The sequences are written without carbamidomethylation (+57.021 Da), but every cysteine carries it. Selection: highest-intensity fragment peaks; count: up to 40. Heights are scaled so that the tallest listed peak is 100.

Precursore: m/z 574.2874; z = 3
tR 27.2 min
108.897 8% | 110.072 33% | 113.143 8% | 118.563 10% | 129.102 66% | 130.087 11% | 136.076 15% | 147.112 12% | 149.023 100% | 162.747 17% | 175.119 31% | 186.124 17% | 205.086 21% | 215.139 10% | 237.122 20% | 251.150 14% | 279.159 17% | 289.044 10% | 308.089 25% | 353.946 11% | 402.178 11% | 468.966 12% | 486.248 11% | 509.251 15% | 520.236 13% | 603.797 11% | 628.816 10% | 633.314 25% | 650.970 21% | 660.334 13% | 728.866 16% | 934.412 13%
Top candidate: TYHLTSAGEKLTEDR (confidence 0.90)
Modifications: none
Calculated mass: 1719.8428 Da
Share of listed intensity explained: 32%
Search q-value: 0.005
Protein's organism: Homo sapiens
Measured neutral mass: 1719.840 Da
Order taken from the database: T1-Y2, T5-K10, T12-D14
Matched peaks: 110.072: Imm-H | 136.076: Imm-Y | 175.119: y1 | 237.122: a2 | 402.178: b3 | 486.248: y13^3 | 520.236: y4 | 603.797: y11^2 | 633.314: y5 | 660.334: y12^2 | 728.866: y13^2

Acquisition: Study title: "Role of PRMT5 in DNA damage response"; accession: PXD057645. Organism(s): Homo sapiens. Recorded for this sample: treatment: untreated. The enzyme used for digestion was trypsin. Peptides were fragmented with HCD and the spectra were recorded on Orbitrap Exploris 240.